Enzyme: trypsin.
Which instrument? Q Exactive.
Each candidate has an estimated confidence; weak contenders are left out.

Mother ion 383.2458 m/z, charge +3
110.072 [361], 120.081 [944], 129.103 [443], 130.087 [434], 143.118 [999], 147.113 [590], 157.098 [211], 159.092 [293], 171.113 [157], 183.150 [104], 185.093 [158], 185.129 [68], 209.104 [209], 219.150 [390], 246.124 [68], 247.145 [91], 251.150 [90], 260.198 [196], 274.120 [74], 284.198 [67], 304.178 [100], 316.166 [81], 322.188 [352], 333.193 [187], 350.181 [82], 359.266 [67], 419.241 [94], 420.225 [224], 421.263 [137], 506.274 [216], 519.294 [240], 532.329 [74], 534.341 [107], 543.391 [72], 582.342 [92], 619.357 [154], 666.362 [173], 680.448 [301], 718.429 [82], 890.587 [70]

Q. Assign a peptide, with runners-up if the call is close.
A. AVSPLHAIVLK (secure, 99%)

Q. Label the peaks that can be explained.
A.
147.113  y1
260.198  y2
359.266  y3
543.391  y5
680.448  y6
890.587  y8
171.113  b2
129.103  y1-H2O
130.087  y1-NH3
143.118  a2
284.198  AIV internal
322.188  LHA internal
419.241  PLHA internal
532.329  PLHAI internal
110.072  imm. H

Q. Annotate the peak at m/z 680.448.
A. At m/z 680.448 the ion is y6, which denotes the last 6 residues (HAIVLK), charge 1+.

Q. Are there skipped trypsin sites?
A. There are none.